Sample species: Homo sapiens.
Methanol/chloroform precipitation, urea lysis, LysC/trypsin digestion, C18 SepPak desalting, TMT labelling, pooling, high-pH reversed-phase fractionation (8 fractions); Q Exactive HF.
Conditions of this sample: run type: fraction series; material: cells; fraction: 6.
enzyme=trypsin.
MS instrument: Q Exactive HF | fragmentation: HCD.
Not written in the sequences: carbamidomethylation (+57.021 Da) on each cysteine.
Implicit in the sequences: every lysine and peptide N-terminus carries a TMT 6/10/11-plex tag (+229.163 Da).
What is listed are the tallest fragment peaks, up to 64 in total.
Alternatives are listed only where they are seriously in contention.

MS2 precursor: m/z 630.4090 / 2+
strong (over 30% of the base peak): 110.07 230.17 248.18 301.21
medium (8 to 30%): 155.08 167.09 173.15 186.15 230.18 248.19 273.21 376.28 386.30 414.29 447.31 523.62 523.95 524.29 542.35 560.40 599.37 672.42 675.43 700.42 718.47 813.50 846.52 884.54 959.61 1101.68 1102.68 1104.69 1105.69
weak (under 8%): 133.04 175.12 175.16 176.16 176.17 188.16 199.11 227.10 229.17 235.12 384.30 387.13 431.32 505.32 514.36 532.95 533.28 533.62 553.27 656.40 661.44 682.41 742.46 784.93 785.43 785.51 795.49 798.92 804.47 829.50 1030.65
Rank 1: ALQGTIAK
Probability correct: 99%
Modifications: only the fixed ones | Molecular formula: C51[13C]8H104N12[15N]2O15 | Precursor error: +1.6 ppm | Intensity explained: 50% | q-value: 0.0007 | Protein match: Mitochondrial intermediate peptidase (MIPEP, Q99797) | Residues: 305-312 | Observed mass: 1258.803 Da | Residues whose order the peaks leave open: none
Annotation:
230.17  intact tag
301.21  b1
376.28  y1
414.29  b2
447.31  y2
273.21  a1
700.42  b5
718.47  y5
542.35  b3
813.50  b6
959.61  y7
560.40  y3
386.30  a2
599.37  b4
672.42  a5
846.52  y6
884.54  b7
829.50  y6-NH3
514.36  a3
661.44  y4
682.41  b5-H2O
785.51  a6
795.49  b6-H2O